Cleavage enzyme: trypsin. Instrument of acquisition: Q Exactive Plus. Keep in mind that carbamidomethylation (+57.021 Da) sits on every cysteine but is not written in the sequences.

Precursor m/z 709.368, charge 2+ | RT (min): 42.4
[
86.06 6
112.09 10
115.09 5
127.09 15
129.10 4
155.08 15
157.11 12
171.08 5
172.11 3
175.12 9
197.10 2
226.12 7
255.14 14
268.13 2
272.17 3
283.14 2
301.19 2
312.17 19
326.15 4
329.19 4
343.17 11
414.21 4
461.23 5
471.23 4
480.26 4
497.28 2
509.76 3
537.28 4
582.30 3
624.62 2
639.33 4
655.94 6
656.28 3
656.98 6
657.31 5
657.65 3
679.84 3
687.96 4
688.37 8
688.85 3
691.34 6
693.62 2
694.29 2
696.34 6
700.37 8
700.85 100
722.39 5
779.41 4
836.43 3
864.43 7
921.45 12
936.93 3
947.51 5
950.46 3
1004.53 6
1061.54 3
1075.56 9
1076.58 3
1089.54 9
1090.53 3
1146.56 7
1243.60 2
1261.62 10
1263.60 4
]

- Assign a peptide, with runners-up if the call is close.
  * RGEAGPAGPAGPAGPR (99%)

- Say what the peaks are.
  precursor-NH3++ = 700.85, y3-NH3 = 312.17, internal GP = 155.08, internal GP-CO = 127.09, y2-NH3 = 255.14, y1-H2O = 157.11, b11 = 921.45, b3 = 343.17, y15 = 1261.62, R-NH3 immonium = 112.09, y1 = 175.12, y13 = 1075.56, b13 = 1089.54, precursor-H2O++ = 700.37, b14 = 1146.56, b10 = 864.43, internal AGP = 226.12, y12 = 1004.53, b8 = 696.34, y11 = 947.51, b11++ = 461.23, y8 = 722.39, y3 = 329.19, b4 = 414.21, y6-NH3 = 537.28, y9 = 779.41, b7 = 639.33, y5-NH3 = 480.26, b3-NH3 = 326.15, b5 = 471.23, a10 = 836.43, a13 = 1061.54, y2 = 272.17, b12++ = 509.76, internal GPAG = 283.14, b15 = 1243.60, b2-NH3 = 197.10, y5 = 497.28

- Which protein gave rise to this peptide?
  Collagen alpha-2(I) chain (COL1A2, P02465, Bos taurus), residues 691 to 706 (not unique: other genes encoding it, 3).

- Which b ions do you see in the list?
  b3, b4, b5, b7, b8, b10, b11, b12, b13, b14 and b15.

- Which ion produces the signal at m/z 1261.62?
  The ion at m/z 1261.62 is y15, corresponding to the last 15 residues (GEAGPAGPAGPAGPR), charge 1+.

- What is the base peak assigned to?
  At m/z 700.85: precursor-NH3++, corresponding to the whole peptide after loss of ammonia.